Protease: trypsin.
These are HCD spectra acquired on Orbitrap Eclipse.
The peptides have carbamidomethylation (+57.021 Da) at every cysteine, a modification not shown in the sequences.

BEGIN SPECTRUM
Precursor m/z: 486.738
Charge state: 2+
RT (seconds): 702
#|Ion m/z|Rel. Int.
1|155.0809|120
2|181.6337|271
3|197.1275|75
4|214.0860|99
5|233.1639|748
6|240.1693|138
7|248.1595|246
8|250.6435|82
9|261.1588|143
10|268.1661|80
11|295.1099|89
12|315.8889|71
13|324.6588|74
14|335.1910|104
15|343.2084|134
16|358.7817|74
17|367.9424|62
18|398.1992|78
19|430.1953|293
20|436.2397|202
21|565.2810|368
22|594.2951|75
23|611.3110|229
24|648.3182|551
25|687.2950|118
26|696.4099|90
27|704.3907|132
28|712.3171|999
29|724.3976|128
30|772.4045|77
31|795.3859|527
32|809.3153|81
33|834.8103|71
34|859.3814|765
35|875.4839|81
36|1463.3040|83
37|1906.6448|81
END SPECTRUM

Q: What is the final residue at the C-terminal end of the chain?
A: Lysine (K)

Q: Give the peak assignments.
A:
- 233.1639: a2+
- 248.1595: y2+
- 261.1588: b2+
- 295.1099: FM[+15.9949] internal
- 335.1910: y3+
- 398.1992: y7-CH4SO++
- 430.1953: y7++
- 436.2397: y4+
- 565.2810: y5+
- 648.3182: y6-CH4SO+
- 712.3171: y6+
- 795.3859: y7-CH4SO+
- 859.3814: y7+

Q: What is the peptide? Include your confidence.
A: IFM[+15.9949]ETSTK
Estimated confidence: 0.99
Alternatives: none in contention

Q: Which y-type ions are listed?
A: y2, y3, y4, y5, y6 and y7.